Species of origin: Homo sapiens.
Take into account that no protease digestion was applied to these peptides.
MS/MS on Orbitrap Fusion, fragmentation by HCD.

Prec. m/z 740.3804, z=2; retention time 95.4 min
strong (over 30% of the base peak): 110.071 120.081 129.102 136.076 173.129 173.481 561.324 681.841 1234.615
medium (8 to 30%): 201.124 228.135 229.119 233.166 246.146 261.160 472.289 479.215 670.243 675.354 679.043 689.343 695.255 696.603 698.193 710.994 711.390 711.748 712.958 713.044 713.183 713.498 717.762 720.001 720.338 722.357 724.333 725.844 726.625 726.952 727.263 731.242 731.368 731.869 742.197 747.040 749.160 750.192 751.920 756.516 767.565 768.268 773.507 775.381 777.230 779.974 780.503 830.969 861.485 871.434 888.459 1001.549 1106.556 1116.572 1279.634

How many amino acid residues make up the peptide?
A total of 12 residues.

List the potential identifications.
SLYDLITHYQQV
How sure: 99%

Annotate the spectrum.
{"y2 +QV": 246.15, "y6": 775.38, "y7 +I": 888.46, "y8 +L": 1001.55, "y9 +D": 1116.57, "y10 +Y": 1279.63, "b2 +SL": 201.12, "b4 +YD": 479.22, "b9": 1106.56, "b10 +Q": 1234.62, "b11²⁺ +Q": 681.84, "y2-H2O": 228.14, "y2-NH3": 229.12, "y7-NH3": 871.43, "a2": 173.13, "precursor-H2O²⁺": 731.37, "precursor-NH3²⁺": 731.87, "imm. H": 110.07, "imm. Y": 136.08}

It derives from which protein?
1-phosphatidylinositol 4,5-bisphosphate phosphodiesterase gamma-1 (PLCG1, P19174), residues 631 to 642.

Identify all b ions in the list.
b2, b4, b9, b10 and b11.

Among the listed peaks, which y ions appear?
y2, y6, y7, y8, y9 and y10.

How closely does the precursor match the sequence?
The computed m/z is 740.3775; the error is therefore +3.9 ppm.